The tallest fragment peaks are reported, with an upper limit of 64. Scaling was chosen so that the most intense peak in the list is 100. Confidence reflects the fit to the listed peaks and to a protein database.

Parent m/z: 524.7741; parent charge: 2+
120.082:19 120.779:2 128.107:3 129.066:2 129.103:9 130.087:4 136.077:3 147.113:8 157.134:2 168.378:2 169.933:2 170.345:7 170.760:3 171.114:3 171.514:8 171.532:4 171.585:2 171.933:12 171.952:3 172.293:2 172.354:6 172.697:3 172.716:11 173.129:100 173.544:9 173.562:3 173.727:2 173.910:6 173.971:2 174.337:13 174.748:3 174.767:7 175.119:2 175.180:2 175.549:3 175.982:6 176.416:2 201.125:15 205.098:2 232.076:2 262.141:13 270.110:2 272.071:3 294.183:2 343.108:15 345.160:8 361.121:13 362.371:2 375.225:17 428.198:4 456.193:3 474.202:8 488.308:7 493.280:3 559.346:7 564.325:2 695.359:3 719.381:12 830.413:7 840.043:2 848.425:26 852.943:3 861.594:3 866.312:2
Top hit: SIEC(+57.02)AIIDK
Probability: 99%
Mods: carbamidomethylation on C4 | Molecular formula: C44H77N11O16S | Monoisotopic mass: 1047.5270 Da | Precursor error: +6.3 ppm | Explained intensity: 58% | Bond coverage: 7 of 8 | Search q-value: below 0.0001 | Order not shown by the fragments: S1-I2
Explained peaks:
129.103: y1-H2O
130.087: y1-NH3
147.113: y1
173.129: a2
201.125: b2
232.076: int(C(+57.02)A)
262.141: y2
343.108: int(EC(+57.02)A-H2O)
345.160: int(C(+57.02)AI)
361.121: int(EC(+57.02)A)
375.225: y3
474.202: int(IEC(+57.02)A)
488.308: y4
559.346: y5
719.381: y6
830.413: y7-H2O
848.425: y7

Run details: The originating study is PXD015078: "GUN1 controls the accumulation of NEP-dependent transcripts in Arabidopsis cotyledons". The biological source of the sample is Arabidopsis thaliana. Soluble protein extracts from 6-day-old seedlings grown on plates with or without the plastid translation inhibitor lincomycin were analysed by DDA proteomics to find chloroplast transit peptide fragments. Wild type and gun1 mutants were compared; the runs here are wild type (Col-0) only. Sample conditions: strain: Col-0; genotype: wild type; material: seedlings (cotyledons); treatment: lincomycin; time: 6 days after sowing; extract: soluble protein fraction. The protease here was trypsin. Data were collected on Q Exactive.